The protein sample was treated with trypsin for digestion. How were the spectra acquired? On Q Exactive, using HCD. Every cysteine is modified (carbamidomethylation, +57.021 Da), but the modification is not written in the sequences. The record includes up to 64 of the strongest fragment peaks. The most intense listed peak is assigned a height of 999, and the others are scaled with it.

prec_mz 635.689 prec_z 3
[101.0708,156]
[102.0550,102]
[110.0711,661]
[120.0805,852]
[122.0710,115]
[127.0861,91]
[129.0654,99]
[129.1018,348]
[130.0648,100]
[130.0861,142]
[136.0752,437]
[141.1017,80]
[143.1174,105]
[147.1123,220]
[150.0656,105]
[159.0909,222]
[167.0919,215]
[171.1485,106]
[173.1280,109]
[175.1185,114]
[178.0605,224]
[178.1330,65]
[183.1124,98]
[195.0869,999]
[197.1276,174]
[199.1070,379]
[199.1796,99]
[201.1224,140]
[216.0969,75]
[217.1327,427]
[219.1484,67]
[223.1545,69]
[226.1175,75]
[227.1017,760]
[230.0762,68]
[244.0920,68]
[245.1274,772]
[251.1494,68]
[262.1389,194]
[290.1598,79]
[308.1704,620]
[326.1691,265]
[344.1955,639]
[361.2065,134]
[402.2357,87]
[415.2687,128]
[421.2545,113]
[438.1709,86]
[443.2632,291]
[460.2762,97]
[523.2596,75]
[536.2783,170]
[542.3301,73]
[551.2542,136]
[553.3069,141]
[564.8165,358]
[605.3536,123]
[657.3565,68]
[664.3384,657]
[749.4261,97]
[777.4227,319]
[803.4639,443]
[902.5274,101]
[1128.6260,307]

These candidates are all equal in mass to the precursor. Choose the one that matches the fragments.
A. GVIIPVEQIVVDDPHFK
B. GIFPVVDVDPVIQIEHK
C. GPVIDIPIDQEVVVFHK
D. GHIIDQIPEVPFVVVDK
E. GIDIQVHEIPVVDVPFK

Option: D; peptide: GHIIDQIPEVPFVVVDK.

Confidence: near certain, 99%
Fragment ions: 101.0708 immonium Q, 102.0550 immonium E, 110.0711 immonium H, 120.0805 immonium F, 129.1018 y(1)-H2O, 130.0861 y(1)-NH3, 147.1123 y(1), 167.0919 a(2), 195.0869 b(2), 197.1276 int VP, 199.1070 int PE-CO, 216.0969 int DQ-CO, 217.1327 int PF-CO, 223.1545 int HI-CO, 227.1017 int PE, 244.0920 int DQ, 245.1274 int PF, 251.1494 int HI, 262.1389 y(2), 290.1598 b(3)-H2O, 308.1704 b(3), 326.1691 int PEV, 344.1955 int VPF, 361.2065 y(3), 402.2357 y(7)++, 421.2545 b(4), 443.2632 int VPFV, 460.2762 y(4), 536.2783 b(5), 542.3301 int PFVVV, 564.8165 y(10)++, 657.3565 int PFVVVD, 664.3384 b(6), 749.4261 a(7), 777.4227 b(7), 803.4639 y(7), 902.5274 y(8), 1128.6260 y(10)